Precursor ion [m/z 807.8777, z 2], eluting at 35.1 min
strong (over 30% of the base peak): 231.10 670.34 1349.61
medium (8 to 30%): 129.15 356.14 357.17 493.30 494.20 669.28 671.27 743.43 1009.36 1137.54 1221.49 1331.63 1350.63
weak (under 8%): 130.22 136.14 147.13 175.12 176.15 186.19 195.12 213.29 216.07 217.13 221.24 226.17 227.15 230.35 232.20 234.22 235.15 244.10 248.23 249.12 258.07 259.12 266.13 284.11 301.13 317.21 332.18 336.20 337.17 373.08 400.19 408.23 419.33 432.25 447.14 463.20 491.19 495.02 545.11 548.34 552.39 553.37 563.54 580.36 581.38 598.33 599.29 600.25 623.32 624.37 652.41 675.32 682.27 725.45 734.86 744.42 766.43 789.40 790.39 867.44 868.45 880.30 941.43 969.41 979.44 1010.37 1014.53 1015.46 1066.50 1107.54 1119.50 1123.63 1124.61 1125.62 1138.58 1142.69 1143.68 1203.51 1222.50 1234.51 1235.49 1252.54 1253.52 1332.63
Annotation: y1-H2O at 129.15; y1 at 147.13; y2-H2O at 216.07; y2 at 234.22; b2-H2O at 248.23; b2 at 266.13; y12++ at 675.32; y10-H2O at 1119.50; y10 at 1137.54; y10 13C at 1138.58; y11-NH3 at 1235.49; y11 at 1252.54; y11 13C at 1253.52; y12-H2O at 1331.63; y12 at 1349.61; y12 13C at 1350.63
Best match: KHPDASVNFSEFSK and a sodium ion in place of a proton (+21.982 Da), position not fixed by the fragments
How sure: 90%
From protein: High mobility group protein B1 (HMGB1, P09429); Protein positions: 30-43; Species: Homo sapiens; Precursor neutral mass: 1613.741 Da

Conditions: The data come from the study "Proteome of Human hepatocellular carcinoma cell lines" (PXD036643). Sample species: Homo sapiens. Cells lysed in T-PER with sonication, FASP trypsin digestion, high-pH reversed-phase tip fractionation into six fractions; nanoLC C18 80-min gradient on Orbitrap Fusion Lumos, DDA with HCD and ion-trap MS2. Recorded for this sample: run type: fraction series; strain: HCCLM3; material: cultured cells; health: hepatocellular carcinoma; medium: DMEM with 10% fetal bovine serum; extract: whole-cell lysate tryptic peptides, high-pH reversed-phase fractionated; fraction: 3. Enzymatic digestion was performed using trypsin. Which fragmentation method? HCD. Expect fragment mass errors of up to 0.5 m/z.